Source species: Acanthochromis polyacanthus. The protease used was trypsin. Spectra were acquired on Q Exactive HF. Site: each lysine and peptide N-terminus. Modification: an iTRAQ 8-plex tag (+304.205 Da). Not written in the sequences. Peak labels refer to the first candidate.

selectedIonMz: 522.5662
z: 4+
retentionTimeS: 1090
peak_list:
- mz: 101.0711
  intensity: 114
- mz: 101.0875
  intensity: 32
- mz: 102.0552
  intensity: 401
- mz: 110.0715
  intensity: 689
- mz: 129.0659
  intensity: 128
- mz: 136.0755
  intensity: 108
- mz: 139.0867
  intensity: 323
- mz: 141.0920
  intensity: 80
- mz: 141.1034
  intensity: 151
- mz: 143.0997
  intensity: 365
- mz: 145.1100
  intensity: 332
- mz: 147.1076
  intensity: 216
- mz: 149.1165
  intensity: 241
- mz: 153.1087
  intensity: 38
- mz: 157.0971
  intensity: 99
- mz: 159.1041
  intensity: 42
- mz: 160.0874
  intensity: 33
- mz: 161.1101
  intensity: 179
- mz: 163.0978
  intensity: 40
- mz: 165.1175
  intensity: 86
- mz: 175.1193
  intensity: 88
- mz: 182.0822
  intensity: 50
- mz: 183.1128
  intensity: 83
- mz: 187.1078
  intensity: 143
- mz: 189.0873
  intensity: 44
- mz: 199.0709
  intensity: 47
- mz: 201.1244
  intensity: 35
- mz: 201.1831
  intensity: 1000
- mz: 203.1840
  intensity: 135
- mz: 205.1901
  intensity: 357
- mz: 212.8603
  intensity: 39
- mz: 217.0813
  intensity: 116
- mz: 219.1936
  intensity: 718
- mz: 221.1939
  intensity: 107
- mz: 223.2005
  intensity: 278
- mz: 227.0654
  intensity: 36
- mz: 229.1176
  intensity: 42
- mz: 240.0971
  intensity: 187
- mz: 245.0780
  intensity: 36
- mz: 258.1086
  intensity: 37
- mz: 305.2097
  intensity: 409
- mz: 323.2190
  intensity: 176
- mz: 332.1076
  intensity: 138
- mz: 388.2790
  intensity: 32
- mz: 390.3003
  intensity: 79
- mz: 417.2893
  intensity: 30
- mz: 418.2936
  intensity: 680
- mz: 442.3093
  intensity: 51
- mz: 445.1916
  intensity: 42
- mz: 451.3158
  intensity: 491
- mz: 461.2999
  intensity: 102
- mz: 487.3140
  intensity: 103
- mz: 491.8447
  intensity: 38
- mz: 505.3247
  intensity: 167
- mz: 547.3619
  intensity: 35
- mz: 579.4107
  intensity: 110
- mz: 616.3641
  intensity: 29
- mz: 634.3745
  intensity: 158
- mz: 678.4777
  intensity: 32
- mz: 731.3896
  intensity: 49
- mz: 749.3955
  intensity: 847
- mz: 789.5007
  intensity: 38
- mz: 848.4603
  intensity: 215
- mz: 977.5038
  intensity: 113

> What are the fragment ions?
immonium Q 101.0711
immonium E 102.0552
tag ion 305.2097
SED internal 332.1076
a1 390.3003
b1 418.2936
y2²⁺ 442.3093
y1 451.3158
b2-H2O 487.3140
y3²⁺ 491.8447
b2 505.3247
y4-NH3²⁺ 547.3619
b3-H2O 616.3641
b3 634.3745
b4-H2O 731.3896
b4 749.3955
b5 848.4603
b6 977.5038

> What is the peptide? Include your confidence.
LSEDVEQVKK
ID confidence: confident, 99%

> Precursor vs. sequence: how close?
Error in ppm: -2.2 (calculated m/z 522.5673).

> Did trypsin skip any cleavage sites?
1, after K9.

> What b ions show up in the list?
b1, b2, b3, b4, b5 and b6.